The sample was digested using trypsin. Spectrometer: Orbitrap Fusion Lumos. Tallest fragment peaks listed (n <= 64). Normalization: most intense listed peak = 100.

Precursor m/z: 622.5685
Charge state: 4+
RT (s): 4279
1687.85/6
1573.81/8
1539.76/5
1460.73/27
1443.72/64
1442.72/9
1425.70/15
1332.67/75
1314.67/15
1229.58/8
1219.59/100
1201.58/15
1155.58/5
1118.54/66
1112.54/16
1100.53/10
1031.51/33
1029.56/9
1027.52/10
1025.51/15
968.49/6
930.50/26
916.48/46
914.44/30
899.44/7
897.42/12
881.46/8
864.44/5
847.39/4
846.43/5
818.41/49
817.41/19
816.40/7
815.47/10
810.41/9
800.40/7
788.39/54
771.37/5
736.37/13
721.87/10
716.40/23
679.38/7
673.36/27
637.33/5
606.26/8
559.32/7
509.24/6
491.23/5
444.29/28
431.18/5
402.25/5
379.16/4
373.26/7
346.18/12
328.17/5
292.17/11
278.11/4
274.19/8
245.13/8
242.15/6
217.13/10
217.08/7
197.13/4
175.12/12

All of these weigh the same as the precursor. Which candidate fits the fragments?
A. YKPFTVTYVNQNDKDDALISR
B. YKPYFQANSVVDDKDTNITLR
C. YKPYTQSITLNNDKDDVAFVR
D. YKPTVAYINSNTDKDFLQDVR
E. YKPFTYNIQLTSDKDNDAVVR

Choice E (YKPFTYNIQLTSDKDNDAVVR). Matched b and y fragment ions: 3 for A, 4 for B, 5 for C, 4 for D and 21 for E.

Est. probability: 99%
Peak labels: 175.12: y1, 217.13: internal-PF-CO, 242.15: internal-IQ, 245.13: internal-PF, 274.19: y2, 278.11: internal-YN, 292.17: b2, 328.17: internal-PFT-H2O, 346.18: internal-PFT, 373.26: y3, 379.16: internal-TYN, 444.29: y4, 509.24: internal-PFTY, 559.32: y5, 637.33: b5, 673.36: y6, 721.87: y13-H2O²⁺, 736.37: internal-PFTYNI, 771.37: y7-NH3, 788.39: y7, 800.40: b6, 897.42: b7-NH3, 914.44: b7, 916.48: y8, 1027.52: b8, 1031.51: y9, 1100.53: y10-H2O, 1118.54: y10, 1155.58: b9, 1201.58: y11-H2O, 1219.59: y11, 1314.67: y12-H2O, 1332.67: y12, 1442.72: y13-H2O, 1443.72: y13-NH3, 1460.73: y13, 1573.81: y14, 1687.85: y15